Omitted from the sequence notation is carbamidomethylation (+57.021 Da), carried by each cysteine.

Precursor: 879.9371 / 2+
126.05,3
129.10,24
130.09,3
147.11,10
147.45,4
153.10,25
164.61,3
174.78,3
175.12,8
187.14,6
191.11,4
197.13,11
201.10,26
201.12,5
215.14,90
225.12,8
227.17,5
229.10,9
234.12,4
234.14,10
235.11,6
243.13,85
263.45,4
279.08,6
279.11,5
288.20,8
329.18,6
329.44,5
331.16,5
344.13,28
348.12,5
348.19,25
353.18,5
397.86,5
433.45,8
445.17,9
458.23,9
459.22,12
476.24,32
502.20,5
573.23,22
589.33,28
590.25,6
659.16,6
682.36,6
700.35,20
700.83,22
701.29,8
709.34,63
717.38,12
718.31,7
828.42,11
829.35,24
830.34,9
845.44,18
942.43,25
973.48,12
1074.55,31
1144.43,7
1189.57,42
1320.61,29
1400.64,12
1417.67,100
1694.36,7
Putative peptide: ELVPMDTQQQIQNSK - 99%
Modifications: none; Molecular formula: C73H123N21O27S; Theoretical neutral mass: 1757.8618 Da; Precursor error: -1.2 ppm; Intensity explained: 75%; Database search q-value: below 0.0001; From protein: SNX8 (MEDL_64575, A0A8S3V4B8); Precursor neutral mass: 1757.860 Da; Order not shown by the fragments: E1-L2, T7-Q8
Peak annotations: [(147.11, "y1"), (234.14, "y2"), (348.19, "y3"), (476.24, "y4"), (589.33, "y5"), (717.38, "y6"), (845.44, "y7"), (1074.55, "y9"), (1189.57, "y10"), (1320.61, "y11"), (1417.67, "y12"), (709.34, "y12²⁺"), (243.13, "b2"), (129.10, "y1-H2O"), (130.09, "y1-NH3"), (331.16, "y3-NH3"), (458.23, "y4-H2O"), (459.22, "y4-NH3"), (828.42, "y7-NH3"), (1400.64, "y12-NH3"), (700.83, "y12-NH3²⁺"), (225.12, "b2-H2O"), (215.14, "a2"), (197.13, "int. VP"), (201.10, "int. PM-CO"), (229.10, "int. PM"), (344.13, "int. PMD"), (445.17, "int. PMDT"), (573.23, "int. PMDTQ"), (701.29, "int. PMDTQQ")]

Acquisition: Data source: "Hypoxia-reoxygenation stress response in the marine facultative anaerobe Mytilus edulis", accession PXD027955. Derived from Mytilus edulis. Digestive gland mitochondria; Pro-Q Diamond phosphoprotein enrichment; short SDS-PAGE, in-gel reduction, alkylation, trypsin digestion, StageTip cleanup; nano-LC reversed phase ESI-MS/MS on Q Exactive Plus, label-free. The sample: material: digestive gland mitochondria; extract: phosphoprotein enrichment; treatment: hypoxia-reoxygenation (10 min anoxia, 15 min reoxygenation). The peptides result from digestion with trypsin.